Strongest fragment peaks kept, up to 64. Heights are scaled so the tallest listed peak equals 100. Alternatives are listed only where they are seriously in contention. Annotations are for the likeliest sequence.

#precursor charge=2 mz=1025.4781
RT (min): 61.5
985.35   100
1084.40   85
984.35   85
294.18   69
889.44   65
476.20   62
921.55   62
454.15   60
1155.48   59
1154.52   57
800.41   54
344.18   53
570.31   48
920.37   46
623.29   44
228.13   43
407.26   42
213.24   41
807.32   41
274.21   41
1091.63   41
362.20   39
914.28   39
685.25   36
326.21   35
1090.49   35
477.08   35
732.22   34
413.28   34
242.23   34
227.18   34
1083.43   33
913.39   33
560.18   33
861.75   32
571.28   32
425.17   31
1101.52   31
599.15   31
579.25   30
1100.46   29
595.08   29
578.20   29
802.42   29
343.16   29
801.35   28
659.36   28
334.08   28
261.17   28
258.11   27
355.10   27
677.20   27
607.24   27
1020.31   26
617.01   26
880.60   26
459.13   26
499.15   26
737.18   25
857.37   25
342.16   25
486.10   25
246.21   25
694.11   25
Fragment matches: 294.18 = y2 | 407.26 = y3 | 570.31 = y4 | 685.25 = y5 | 800.41 = y6 | 913.39 = y7 | 984.35 = y8 | 1083.43 = y9 | 1154.52 = y10 | 578.20 = y10++ | 274.21 = b3 | 454.15 = b5-H2O | 246.21 = a3 | 343.16 = a4 | 607.24 = a6 | 801.35 = y6 isotope
Peptide matches:
1) DGTPTYNFAVAIDDYLM(ox)K (confidence 0.99)
Mods: oxidation on M17
Formula: C92H136N20O31S
Theoretical neutral mass: 2048.9401 Da
Protein: Glutamate--tRNA ligase (gltX, P22250)
Observed mass: 2048.942 Da
Order not shown by the fragments: D1-T3, P4-F8, M17-K18

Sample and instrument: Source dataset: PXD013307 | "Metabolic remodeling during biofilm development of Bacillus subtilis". Material from Bacillus subtilis subsp. subtilis NCIB 3610 = ATCC 6051 = DSM 10 was analysed. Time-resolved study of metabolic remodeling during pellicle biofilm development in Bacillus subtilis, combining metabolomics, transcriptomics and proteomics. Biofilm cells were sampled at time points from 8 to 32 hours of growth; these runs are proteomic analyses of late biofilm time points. Sample conditions: strain: NCIB 3610; material: pellicle biofilm cells; time: 32 h. Protease for the digest: trypsin. Fragmentation method: HCD. Fragment m/z values are accurate only to about 0.5.